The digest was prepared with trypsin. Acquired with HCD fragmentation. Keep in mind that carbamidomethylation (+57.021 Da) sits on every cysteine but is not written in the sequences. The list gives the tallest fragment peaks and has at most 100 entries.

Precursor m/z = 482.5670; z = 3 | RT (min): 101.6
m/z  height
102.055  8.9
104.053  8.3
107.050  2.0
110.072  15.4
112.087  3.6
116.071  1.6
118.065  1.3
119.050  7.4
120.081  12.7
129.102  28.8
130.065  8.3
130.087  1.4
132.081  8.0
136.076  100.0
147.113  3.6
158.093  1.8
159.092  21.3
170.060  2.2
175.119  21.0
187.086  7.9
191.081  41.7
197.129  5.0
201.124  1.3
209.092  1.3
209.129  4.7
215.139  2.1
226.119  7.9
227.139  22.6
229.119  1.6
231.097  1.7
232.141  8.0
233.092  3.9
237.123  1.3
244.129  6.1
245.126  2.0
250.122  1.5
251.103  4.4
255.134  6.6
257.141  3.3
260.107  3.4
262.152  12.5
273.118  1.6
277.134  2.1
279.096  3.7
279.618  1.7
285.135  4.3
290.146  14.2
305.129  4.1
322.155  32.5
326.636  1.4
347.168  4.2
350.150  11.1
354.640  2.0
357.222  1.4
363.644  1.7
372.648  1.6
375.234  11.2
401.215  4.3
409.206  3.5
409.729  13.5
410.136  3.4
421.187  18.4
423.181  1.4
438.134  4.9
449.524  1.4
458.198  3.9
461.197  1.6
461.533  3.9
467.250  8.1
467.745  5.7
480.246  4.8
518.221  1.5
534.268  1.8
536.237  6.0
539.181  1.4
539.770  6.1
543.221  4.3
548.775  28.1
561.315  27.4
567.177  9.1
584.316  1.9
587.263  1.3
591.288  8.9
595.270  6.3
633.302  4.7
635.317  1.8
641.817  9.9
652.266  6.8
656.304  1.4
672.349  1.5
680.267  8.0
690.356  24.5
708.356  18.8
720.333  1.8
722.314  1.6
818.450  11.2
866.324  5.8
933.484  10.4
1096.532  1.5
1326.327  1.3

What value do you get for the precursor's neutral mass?
The value is 1444.679 Da, the product of (m/z − 1.00728) and 3.

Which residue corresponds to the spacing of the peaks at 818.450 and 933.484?
The gap equals 115.034 and corresponds to aspartate (D), which has a residue mass of 115.027.

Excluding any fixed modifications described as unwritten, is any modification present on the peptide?
None to report.

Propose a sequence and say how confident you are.
- YWYDKEWLSR: very high, 99%

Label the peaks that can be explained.
mz,ion
175.12,y1
262.15,y2
375.23,y3
561.32,y4
690.36,y5
818.45,y6
409.73,y6++
933.48,y7
467.25,y7++
1096.53,y8
548.78,y8++
641.82,y9++
350.15,b2
536.24,b7++
158.09,y1-NH3
245.13,y2-NH3
357.22,y3-H2O
672.35,y5-H2O
401.22,y6-NH3++
539.77,y8-H2O++
633.30,y9-NH3++
322.16,a2
201.12,int LS
244.13,int DK
251.10,int YD-CO
279.10,int YD
102.06,immonium E
112.09,immonium R-NH3
136.08,immonium Y
159.09,immonium W

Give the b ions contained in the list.
b2 and b7.

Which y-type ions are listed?
y1, y2, y3, y4, y5, y6, y7, y8 and y9.